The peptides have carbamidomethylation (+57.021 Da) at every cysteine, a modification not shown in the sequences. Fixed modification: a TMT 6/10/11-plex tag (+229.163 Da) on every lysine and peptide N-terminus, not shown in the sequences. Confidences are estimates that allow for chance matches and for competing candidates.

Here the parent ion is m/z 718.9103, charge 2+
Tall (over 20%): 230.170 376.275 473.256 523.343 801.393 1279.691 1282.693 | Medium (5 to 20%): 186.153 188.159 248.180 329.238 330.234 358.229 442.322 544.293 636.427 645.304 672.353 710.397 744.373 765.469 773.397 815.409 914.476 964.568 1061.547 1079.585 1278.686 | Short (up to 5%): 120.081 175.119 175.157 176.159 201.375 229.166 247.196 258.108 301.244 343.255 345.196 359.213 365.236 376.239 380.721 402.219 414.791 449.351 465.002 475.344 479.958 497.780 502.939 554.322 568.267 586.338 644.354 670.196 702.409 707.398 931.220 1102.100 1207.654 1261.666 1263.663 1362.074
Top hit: QDAQELFK
Match confidence: 99%
PTMs: only the fixed ones; Theoretical neutral mass: 1435.8077 Da; Error: -1.1 ppm; Share of listed intensity explained: 64%; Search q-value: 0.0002; Protein's organism: Homo sapiens
Marked peaks:
F immonium: 120.081
intact tag: 230.170
int. QE: 258.108
a1: 330.234
b1: 358.229
y1: 376.275
b2: 473.256
y2: 523.343
b3: 544.293
y3: 636.427
a4: 644.354
b4: 672.353
precursor-NH3(2+): 710.397
y4: 765.469
a5: 773.397
b5: 801.393
b6: 914.476
y6: 964.568
b7: 1061.547
y7: 1079.585

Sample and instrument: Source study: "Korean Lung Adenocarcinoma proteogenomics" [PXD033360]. The sample comes from Homo sapiens. Recorded for this sample: material: lung tissue; clinical group: never-smoker lung adenocarcinoma without EGFR or ALK alteration; extract: tryptic peptides, high-pH reversed-phase fraction, global proteome; fraction: 10. The sample was digested using trypsin. Fragmentation: HCD; instrument: Q Exactive.